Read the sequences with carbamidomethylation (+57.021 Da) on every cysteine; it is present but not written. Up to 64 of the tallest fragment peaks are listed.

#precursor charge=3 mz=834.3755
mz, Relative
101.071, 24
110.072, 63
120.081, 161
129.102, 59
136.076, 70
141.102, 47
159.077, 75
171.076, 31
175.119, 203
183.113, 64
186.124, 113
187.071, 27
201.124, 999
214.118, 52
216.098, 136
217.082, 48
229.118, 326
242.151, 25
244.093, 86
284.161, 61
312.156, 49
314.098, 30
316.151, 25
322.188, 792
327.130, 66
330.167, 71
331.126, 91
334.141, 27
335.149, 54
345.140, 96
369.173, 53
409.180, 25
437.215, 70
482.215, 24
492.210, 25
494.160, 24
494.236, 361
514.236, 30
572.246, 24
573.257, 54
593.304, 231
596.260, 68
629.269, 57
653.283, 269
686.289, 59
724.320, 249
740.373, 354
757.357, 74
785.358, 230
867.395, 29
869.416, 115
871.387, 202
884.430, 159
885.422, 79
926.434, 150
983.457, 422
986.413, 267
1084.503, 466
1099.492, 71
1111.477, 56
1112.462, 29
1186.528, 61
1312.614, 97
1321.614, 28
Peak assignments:
175.119 y1 +R
335.149 y2 +C
482.215 y3 +F
596.260 y4 +N
653.283 y5 +G
724.320 y6 +A
871.387 y7 +F
986.413 y8 +D
1099.492 y9 +L
1186.528 y10 +S
214.118 b2 +NV
514.236 b4 +YH
629.269 b5 +D
686.289 b6 +G
785.358 b7 +V
884.430 b8 +V
867.395 b8-NH3
186.124 a2
757.357 a7
316.151 internal SLD
327.130 internal QDT-H2O
331.126 internal SQD
334.141 internal DFA
345.140 internal QDT
409.180 internal HDGV
101.071 immonium Q
110.072 immonium H
120.081 immonium F
136.076 immonium Y
First choice: NVYHDGVVSQDTSLDFAGNFCR [99%]
PTMs: only the fixed ones
Elemental formula: C107H157N31O37S
Monoisotopic mass: 2500.1077 Da
Mass error: -1.2 ppm
Share of listed intensity explained: 34%
Cleavages seen: 16 of 21
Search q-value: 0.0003
From protein: Citrate synthase (PHATRDRAFT_30145, B7G9P5)
Residues: 226-247
Species: Phaeodactylum tricornutum
Order not shown by the fragments: N1-V2, Y3-H4, S9-T12

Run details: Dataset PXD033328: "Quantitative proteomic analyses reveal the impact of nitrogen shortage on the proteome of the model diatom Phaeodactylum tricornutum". Material from Phaeodactylum tricornutum was analysed. The sample: strain: Pt1 CCMP2561; material: cells; time: 7 days. The digest was prepared with trypsin. Spectra were recorded on Q Exactive HF using HCD fragmentation.